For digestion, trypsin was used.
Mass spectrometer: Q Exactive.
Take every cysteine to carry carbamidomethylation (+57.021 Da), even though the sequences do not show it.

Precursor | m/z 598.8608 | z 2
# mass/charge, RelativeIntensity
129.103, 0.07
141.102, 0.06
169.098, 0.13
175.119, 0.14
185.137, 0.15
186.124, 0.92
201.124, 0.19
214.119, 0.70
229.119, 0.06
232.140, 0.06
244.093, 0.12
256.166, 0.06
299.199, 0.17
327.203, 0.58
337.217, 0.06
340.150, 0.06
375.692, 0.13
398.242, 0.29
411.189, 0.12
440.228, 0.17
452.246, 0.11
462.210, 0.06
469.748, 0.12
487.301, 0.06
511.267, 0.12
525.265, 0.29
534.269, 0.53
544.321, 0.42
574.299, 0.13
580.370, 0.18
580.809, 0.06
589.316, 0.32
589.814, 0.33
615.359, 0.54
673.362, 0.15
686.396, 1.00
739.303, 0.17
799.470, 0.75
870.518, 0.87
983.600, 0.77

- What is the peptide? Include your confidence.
  NVLAIAAGAAIGR - confident, 99%

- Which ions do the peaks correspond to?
  175.119 [y1]; 232.140 [y2]; 487.301 [y5]; 544.321 [y6]; 615.359 [y7]; 686.396 [y8]; 870.518 [y10]; 983.600 [y11]; 214.119 [b2]; 327.203 [b3]; 398.242 [b4]; 186.124 [a2]; 256.166 [AIA internal]

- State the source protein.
  Glycerol-3-phosphate dehydrogenase [NAD(P)+] (gpsA, Q57B06), residues 191 to 203.

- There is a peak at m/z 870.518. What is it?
  The ion at m/z 870.518 is y10, corresponding to the last 10 residues (AIAAGAAIGR), charge 1+.